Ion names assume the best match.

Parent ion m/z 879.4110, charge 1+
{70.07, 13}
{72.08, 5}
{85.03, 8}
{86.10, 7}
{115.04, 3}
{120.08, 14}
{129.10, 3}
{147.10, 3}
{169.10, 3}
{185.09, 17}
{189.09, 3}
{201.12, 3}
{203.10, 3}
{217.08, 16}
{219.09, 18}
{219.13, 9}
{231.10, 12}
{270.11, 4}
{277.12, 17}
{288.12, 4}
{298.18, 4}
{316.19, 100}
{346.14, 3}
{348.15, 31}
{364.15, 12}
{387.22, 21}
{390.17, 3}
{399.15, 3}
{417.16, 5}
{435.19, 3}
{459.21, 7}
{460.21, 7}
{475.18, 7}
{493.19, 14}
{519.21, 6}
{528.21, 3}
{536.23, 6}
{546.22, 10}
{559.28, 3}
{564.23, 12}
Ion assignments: 219.13 y2 +SL, 316.19 y3 +P, 387.22 y4 +A, 217.08 b2 +SE, 364.15 b3 +F, 493.19 b4 +E, 564.23 b5 +A, 201.12 y2-H2O, 298.18 y3-H2O, 475.18 b4-H2O, 546.22 b5-H2O, 189.09 a2, 536.23 a5, 169.10 internal-AP, 185.09 internal-PS, 277.12 internal-EF, 348.15 internal-FEA, 70.07 immonium P, 86.10 immonium L/I, 120.08 immonium F
Sequence: SEFEAPSL 80%; else EFSEAPLS 15%

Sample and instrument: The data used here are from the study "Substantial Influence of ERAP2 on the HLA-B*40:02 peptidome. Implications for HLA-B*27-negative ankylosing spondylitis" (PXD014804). Biological source: Homo sapiens. Experimental condition: strain: HMy2.C1R transfected with HLA-B*40:02; material: B lymphoblastoid cells; extract: HLA class I-bound peptides (W6/32 immunoaffinity, acid elution). The peptides were measured without protease digestion. The peptide ions were fragmented by HCD; the mass spectrometer was Q Exactive.